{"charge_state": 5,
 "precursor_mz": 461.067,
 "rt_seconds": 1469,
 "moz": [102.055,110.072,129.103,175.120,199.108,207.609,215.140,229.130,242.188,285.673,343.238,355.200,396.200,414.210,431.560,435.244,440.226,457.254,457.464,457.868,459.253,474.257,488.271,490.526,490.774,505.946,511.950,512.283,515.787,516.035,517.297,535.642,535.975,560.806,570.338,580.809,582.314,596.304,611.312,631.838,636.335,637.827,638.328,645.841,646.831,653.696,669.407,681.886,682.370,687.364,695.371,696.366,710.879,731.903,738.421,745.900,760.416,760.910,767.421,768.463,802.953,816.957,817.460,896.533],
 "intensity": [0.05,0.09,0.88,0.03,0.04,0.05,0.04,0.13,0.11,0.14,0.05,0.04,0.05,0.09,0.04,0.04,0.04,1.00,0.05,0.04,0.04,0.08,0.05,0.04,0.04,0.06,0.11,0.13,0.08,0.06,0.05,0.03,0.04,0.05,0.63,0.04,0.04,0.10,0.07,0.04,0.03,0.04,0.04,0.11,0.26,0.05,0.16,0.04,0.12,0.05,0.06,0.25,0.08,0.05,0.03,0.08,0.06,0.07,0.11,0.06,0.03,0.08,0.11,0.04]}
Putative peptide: IKTPEKELEISHGAVVLAT(-18.01)GAR
Confidence: 85%
Mods: dehydration on T19 | Elemental formula: C102H173N29O31 | Matched intensity: 50% | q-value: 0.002 | Observed mass: 2300.299 Da | Residues the ladder does not order: I1-K2, P4-K6, E9-S11, A18-A21
Peak annotations: 102.055 [imm E] | 110.072 [imm H] | 175.120 [y1] | 199.108 [int(TP)] | 229.130 [y5²⁺] | 242.188 [b2] | 285.673 [y6²⁺] | 343.238 [b3] | 355.200 [int(PEK)] | 440.226 [y5-NH3] | 457.254 [y5] | 457.464 [precursor-H2O⁵⁺] | 488.271 [b13³⁺] | 511.950 [b14³⁺] | 512.283 [b14³⁺ M+1] | 517.297 [y11²⁺] | 570.338 [y6] | 653.696 [y19³⁺] | 669.407 [y7] | 681.886 [y14²⁺] | 731.903 [b13²⁺] | 738.421 [y15²⁺] | 767.421 [b14²⁺] | 802.953 [y16²⁺] | 816.957 [b15²⁺] | 817.460 [b15²⁺ M+1] | 896.533 [y10]

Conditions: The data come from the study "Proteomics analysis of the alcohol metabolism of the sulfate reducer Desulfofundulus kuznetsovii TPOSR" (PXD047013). Sample source (organism): Desulfofundulus sp. TPOSR. Protein cleavage by trypsin. Spectra were acquired by HCD fragmentation; the instrument was Orbitrap Exploris 480.